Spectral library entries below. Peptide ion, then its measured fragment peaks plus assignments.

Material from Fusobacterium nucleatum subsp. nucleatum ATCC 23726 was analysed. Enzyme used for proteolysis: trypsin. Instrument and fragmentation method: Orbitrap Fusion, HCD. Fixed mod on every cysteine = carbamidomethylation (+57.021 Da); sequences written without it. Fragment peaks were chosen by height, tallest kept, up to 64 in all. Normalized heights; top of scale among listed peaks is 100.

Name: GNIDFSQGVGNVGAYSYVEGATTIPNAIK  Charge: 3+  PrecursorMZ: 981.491
BEGIN PEAKS
(542.3312, 100%) = y5+
(283.1406, 30%) = internal-PNA
(1363.7240, 24%)
(486.1956, 23%)
(985.5698, 22%) = y10+
(1250.6399, 18%)
(244.1660, 17%)
(1114.6130, 16%) = y11+
(262.1402, 16%)
(396.2250, 15%) = internal-IPNA
(1135.6129, 15%)
(357.1525, 15%)
(229.0935, 14%)
(199.1807, 14%)
(857.5110, 14%) = y8+
(1476.8094, 12%)
(212.1031, 12%)
(469.1686, 12%)
(227.1757, 11%)
(1347.6487, 11%)
(655.4160, 10%) = y6+
(756.4639, 10%) = y7+
(1605.8489, 10%)
(368.2301, 10%)
(340.1256, 9%)
(172.0718, 9%) = b2+
(216.0981, 8%)
(258.1089, 8%) = internal-EGA
(223.1080, 8%)
(173.4525, 8%)
(1213.6804, 8%) = y12+
(251.1030, 8%)
(547.2529, 7%) = b5+
(1097.5499, 7%)
(1104.5282, 7%)
(277.1552, 7%)
(1260.6096, 6%)
(415.1582, 6%)
(249.1602, 6%)
(452.1426, 6%)
(343.1621, 6%) = internal-NID
(989.5056, 6%)
(1217.6191, 6%)
(229.1185, 6%)
(538.2645, 6%)
(212.0668, 6%)
(331.2348, 6%) = y3+
(226.1189, 6%)
(323.0993, 6%)
(918.4312, 6%) = b9+
(624.3026, 6%)
(928.5471, 5%) = y9+
(525.3049, 5%) = y5-NH3+
(228.1346, 5%) = internal-VGA
(201.1236, 5%)
(361.2093, 5%)
(873.4815, 5%)
(1188.5668, 5%) = b12+
(972.9896, 5%)
(1346.7040, 5%)
(890.4407, 5%) = a9+
(313.1515, 5%)
(400.1844, 5%) = b4+
(371.1939, 5%)
END PEAKS
Chance of being right: 99%

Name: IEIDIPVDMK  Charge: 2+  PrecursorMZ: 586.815
BEGIN PEAKS
(136.0757, 100%)
(249.1601, 59%)
(589.3022, 59%) = y5+
(215.1393, 47%) = a2+
(312.1559, 36%) = internal-PVD
(243.1343, 35%) = b2+
(894.4573, 21%)
(246.1816, 17%)
(278.1540, 16%) = y2+
(147.1129, 16%) = y1+
(393.1810, 15%) = y3+
(169.1337, 15%)
(197.1287, 15%)
(129.1023, 13%) = y1-H2O+
(702.3865, 13%) = y6+
(277.1550, 11%)
(479.1779, 11%)
(930.4970, 11%) = y8+
(817.4133, 10%) = y7+
(201.1236, 10%)
(508.2772, 10%)
(724.3531, 10%)
(334.1767, 9%)
(361.2090, 8%)
(443.1965, 7%) = internal-PVDM
(229.1186, 7%)
(120.0808, 7%)
(171.1130, 6%)
(358.1616, 6%) = internal-EID
(378.1300, 6%)
(217.0821, 6%)
(173.4547, 6%)
(130.0864, 6%) = y1-NH3+
(143.1180, 5%)
(471.2455, 5%) = b4+
(263.1030, 5%)
(425.2405, 5%) = internal-DIPV
(340.1506, 5%) = internal-EID-H2O
(649.2833, 5%)
(272.1610, 4%)
(342.2028, 4%) = internal-IDI
(571.2917, 4%) = y5-H2O+
(183.1131, 4%)
(415.2018, 4%)
(976.5013, 3%)
(623.3042, 3%)
(387.1880, 3%)
(175.1190, 3%)
(1059.5409, 3%) = y9+
(262.1400, 3%)
(369.1776, 3%)
(492.2494, 3%) = y4+
(631.2729, 3%)
(225.1238, 3%) = b2-H2O+
(119.0492, 3%)
(367.1980, 3%)
(235.1080, 3%)
(1007.5407, 2%)
(326.1714, 2%) = internal-DIP
(461.2075, 2%)
(542.2973, 2%)
(461.1676, 2%)
(748.3521, 2%)
(664.3669, 2%)
END PEAKS
Chance of being right: 99%